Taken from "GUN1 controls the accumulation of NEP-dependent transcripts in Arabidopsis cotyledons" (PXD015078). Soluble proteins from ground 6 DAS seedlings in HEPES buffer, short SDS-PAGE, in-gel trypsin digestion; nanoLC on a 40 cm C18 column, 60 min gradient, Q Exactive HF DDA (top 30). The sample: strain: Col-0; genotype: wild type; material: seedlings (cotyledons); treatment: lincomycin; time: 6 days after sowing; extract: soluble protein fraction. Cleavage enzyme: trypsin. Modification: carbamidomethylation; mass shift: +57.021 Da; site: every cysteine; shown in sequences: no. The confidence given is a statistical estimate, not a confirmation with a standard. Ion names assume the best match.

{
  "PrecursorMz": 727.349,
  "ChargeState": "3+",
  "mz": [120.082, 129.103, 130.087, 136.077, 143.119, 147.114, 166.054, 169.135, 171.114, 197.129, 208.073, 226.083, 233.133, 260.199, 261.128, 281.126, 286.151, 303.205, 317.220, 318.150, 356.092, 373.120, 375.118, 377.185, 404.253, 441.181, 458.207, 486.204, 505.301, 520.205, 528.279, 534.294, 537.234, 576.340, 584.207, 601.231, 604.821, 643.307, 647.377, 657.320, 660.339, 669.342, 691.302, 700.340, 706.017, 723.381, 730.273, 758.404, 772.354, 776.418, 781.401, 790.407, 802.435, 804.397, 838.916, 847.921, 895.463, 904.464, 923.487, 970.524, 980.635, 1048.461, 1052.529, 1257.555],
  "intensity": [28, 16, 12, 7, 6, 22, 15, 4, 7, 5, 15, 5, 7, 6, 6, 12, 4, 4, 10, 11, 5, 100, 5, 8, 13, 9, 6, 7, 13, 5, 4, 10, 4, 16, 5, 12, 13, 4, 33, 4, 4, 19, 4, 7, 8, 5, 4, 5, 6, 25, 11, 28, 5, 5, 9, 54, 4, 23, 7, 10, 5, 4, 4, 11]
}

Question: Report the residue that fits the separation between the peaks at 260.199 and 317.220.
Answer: It works out to 57.021, which fits glycine (G) (residue mass 57.021).

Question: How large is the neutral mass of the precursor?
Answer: 2179.025 Da, found by subtracting 1.00728 from the m/z and multiplying the difference by 3.

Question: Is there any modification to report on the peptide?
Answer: Yes, specifically cyclisation to pyroglutamate on the N-terminus and oxidation on M3.

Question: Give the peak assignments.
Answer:
373.120	b3
847.921	y15++
647.377	y7
790.407	y14++
120.082	imm F
776.418	y8
904.464	y16++
147.114	y1
669.342	y12++
576.340	y6
129.103	y1-H2O
208.073	b2-H2O
604.821	y11++
505.301	y5
404.253	y4
601.231	b5
130.087	y1-NH3
781.401	y14-H2O++
1257.555	b10
317.220	y3
838.916	y15-H2O++
706.017	parent-CH4SO+++
486.204	b4
923.487	y9
171.114	int(GL)
233.133	int(M(ox)L-CO)
143.119	int(GL-CO)
260.199	y2
458.207	a4
261.128	int(M(ox)L)
758.404	y8-H2O
226.083	b2
584.207	b5-NH3
356.092	b3-NH3
528.279	int(EIER)
660.339	y12-H2O++
730.273	b6
286.151	int(ER)
537.234	b5-CH4SO
895.463	y16-H2O++
1052.529	y10

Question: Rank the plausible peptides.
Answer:
1. (pyro)-QNM(ox)LDEIEREFEAATSGLK - 0.99